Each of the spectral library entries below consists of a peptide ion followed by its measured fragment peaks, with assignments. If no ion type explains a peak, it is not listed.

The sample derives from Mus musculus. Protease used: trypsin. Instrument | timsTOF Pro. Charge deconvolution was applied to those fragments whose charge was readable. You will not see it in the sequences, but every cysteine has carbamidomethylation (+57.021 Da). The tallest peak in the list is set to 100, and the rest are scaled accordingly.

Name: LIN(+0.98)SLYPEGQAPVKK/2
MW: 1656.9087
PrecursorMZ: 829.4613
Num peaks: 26
316.148 11 internal IN(+0.98)S
325.221 2 internal PVK
386.164 2 internal EGQA
411.220 6 b4-H2O
412.181 2 internal PEGQ
429.234 5 b4
468.269 2 y9-H2O^2
471.327 7 y4
477.276 4 y9^2
479.210 6 internal N(+0.98)SLY
524.302 4 b5-H2O
550.284 3 y10-NH3^2
558.797 2 y10^2
658.876 6 y12^2
677.383 9 a6
705.382 9 b6
727.444 9 y7
763.911 2 y14-H2O^2
856.481 2 y8
935.527 2 y9-H2O
953.542 89 y9
1116.604 25 y10
1169.580 2 b11-H2O
1187.588 3 b11
1431.739 47 y13
1657.919 100 parent
P(correct): 95%

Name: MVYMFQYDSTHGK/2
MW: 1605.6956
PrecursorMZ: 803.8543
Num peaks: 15
231.116 6 b2
326.143 7 internal STH
341.190 13 y3
394.173 20 b3
529.272 33 y5
644.296 9 y6
672.290 6 b5
807.362 100 y7
917.405 5 y8-H2O
918.396 13 y8-NH3
935.426 39 y8
1082.490 98 y9
1213.517 35 y10
1359.568 8 y11-NH3
1376.601 38 y11
P(correct): 99%

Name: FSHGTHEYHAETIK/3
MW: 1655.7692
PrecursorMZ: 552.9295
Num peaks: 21
302.135 24 internal AET
344.175 17 a3
349.695 22 y6^2
433.193 25 internal HGTH
474.894 43 y12^3
495.746 24 y8^2
548.731 42 b9^2
561.319 100 y5
575.244 38 b10-H2O^2
699.300 43 b12^2
778.315 21 b7-H2O
796.337 48 b7
959.399 19 b8
990.495 37 y8
1068.459 79 a9
1096.466 19 b9
1285.613 98 y11
1296.541 63 b11
1379.584 41 b12-H2O
1422.680 21 y12
1509.710 53 y13
P(correct): 99%